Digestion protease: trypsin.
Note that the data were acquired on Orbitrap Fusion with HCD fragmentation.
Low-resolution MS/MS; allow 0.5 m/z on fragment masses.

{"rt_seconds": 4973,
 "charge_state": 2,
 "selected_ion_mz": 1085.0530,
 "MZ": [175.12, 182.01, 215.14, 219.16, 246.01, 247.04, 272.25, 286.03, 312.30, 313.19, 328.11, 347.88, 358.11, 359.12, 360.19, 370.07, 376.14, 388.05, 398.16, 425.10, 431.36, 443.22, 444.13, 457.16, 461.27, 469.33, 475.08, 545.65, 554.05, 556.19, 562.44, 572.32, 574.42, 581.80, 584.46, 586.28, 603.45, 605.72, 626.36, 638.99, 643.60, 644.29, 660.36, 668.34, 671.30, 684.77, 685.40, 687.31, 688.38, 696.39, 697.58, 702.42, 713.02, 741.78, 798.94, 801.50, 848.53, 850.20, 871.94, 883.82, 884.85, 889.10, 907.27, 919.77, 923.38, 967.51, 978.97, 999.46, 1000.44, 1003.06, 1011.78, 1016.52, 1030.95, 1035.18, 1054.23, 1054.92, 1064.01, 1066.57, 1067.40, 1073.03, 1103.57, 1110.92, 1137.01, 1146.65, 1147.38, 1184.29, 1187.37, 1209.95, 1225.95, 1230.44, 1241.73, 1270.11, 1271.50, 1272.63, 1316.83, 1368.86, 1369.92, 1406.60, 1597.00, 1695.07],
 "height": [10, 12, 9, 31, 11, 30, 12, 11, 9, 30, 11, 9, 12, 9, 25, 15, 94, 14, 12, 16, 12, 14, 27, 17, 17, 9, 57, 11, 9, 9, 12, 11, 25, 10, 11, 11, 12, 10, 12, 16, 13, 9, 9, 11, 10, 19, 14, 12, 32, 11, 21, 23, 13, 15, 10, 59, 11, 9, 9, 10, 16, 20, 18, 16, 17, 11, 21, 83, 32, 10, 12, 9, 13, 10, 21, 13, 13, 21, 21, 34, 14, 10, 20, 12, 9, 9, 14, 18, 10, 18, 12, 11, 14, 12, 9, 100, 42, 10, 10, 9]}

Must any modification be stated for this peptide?
No, nothing to report.

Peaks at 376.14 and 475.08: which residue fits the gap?
The difference is 98.94, which corresponds to valine (V), residue mass 99.07.

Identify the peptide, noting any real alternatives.
DMEVVNLPSGQPTLNLTGGAR
P(correct): 99%
Next best: none in contention

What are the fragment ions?
y1+ (175.12), y2+ (246.01), y4+ (360.19), y5+ (461.27), y10+ (999.46), y14+ (1368.86), y17+ (1695.07), b2+ (247.04), b3+ (376.14), b4+ (475.08), b3-H2O+ (358.11), b4-H2O+ (457.16), b5-H2O+ (556.19), b9-H2O+ (967.51), a2+ (219.16), a6+ (660.36), y6+ or b5+ (574.42), b6-NH3+ or y7-NH3+ (671.30), y7+ or b6+ (688.38), y8+ or b7+ (801.50), y10+ isotope (1000.44), y14+ isotope (1369.92)

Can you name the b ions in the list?
b2, b3 and b4.

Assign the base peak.
Ion y14+ is the peak at m/z 1368.86: the last 14 residues (PSGQPTLNLTGGAR), charge 1+.

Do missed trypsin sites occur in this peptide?
No missed sites.

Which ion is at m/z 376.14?
Ion b3+ is the peak at m/z 376.14: the first 3 residues (DME), charge 1+.